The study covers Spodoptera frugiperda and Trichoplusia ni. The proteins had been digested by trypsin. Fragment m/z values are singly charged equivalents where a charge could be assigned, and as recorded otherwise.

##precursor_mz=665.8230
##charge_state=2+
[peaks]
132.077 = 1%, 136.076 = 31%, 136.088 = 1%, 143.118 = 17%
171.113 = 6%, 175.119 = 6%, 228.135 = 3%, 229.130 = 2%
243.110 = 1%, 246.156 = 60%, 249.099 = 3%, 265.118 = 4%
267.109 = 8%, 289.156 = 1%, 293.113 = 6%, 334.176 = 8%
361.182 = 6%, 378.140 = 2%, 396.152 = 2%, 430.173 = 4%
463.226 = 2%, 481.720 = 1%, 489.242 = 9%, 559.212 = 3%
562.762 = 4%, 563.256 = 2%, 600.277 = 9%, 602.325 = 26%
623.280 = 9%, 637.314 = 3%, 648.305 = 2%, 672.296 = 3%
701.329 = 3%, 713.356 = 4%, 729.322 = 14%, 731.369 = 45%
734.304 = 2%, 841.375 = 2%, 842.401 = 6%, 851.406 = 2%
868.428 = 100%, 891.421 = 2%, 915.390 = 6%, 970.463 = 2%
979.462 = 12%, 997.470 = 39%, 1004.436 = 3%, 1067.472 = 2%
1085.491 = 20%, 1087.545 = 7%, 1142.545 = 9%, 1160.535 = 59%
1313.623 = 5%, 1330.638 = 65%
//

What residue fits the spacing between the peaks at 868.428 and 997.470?
Here the gap is 129.042, a match for glutamate (E) with its residue mass of 129.043.

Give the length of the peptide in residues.
It contains 11 residues.

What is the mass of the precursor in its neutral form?
1329.631 Da, calculated as (m/z − 1.00728) × 2.

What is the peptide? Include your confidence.
- GIYEHELQDAR (prob. 99%)

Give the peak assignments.
y1 175.119, y2 246.156, y3 361.182, y4 489.242, y5 602.325, y6 731.369, y7 868.428, y8 997.470, y9 1160.535, y10++ 637.314, b2 171.113, b3 334.176, b5 600.277, b6 729.322, b7 842.401, b8 970.463, b9 1085.491, y2-NH3 229.130, y6-H2O 713.356, y7-NH3 851.406, y8-H2O 979.462, b9-H2O 1067.472, a2 143.118, a6 701.329, prec 1330.638, internal EH-H2O 249.099, internal YE-CO 265.118, internal EH 267.109, internal YE 293.113, internal EHE-H2O 378.140, internal EHE 396.152, internal YEH 430.173, internal YEHE 559.212, imm(Y) 136.076

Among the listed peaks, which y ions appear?
y1, y2, y3, y4, y5, y6, y7, y8, y9 and y10.

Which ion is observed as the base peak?
The ion at m/z 868.428 is y7, corresponding to the last 7 residues (HELQDAR), charge 1+.

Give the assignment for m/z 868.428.
m/z 868.428 is labelled y7, which refers to the last 7 residues (HELQDAR), charge 1+.